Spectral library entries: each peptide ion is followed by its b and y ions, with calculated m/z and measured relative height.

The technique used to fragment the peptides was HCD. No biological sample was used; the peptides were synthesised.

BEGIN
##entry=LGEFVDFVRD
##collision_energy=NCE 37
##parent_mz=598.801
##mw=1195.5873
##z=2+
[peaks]
171.113(599) "b2"
290.146(170) "y2"
300.155(460) "b3"
389.214(140) "y3"
447.224(60) "b4"
536.283(929) "y4"
651.310(999) "y5"
750.378(699) "y6"
897.446(579) "y7"
1026.489(140) "y8"
1083.510(589) "y9"
END

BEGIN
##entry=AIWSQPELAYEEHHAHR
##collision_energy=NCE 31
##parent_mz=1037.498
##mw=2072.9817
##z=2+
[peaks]
175.119(160) "y1"
185.128(120) "b2"
312.178(140) "y2"
371.208(210) "b3"
383.215(170) "y3"
458.240(180) "b4"
520.274(170) "y4"
575.263(20) "y9^2+"
586.298(60) "b5"
631.805(40) "y10^2+"
657.333(180) "y5"
744.853(430) "y12^2+"
786.375(140) "y6"
812.394(20) "b7"
852.398(70) "y14^2+"
915.418(110) "y7"
945.438(140) "y15^2+"
996.515(20) "b9"
1078.481(240) "y8"
1149.518(270) "y9"
1262.603(120) "y10"
1391.645(50) "y11"
1488.698(999) "y12"
1554.722(20) "b13"
1616.756(40) "y13"
END

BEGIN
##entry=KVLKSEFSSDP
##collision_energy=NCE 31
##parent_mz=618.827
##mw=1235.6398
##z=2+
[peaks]
116.071(999) "y1"
228.171(60) "b2"
231.098(290) "y2"
318.130(20) "y3"
341.255(90) "b3"
469.350(80) "b4"
556.382(40) "b5"
561.295(629) "b10^2+"
685.424(60) "b6"
832.493(90) "b7"
896.400(30) "y8"
919.525(100) "b8"
1006.557(110) "b9"
1009.484(80) "y9"
1108.552(30) "y10"
1121.584(519) "b10"
END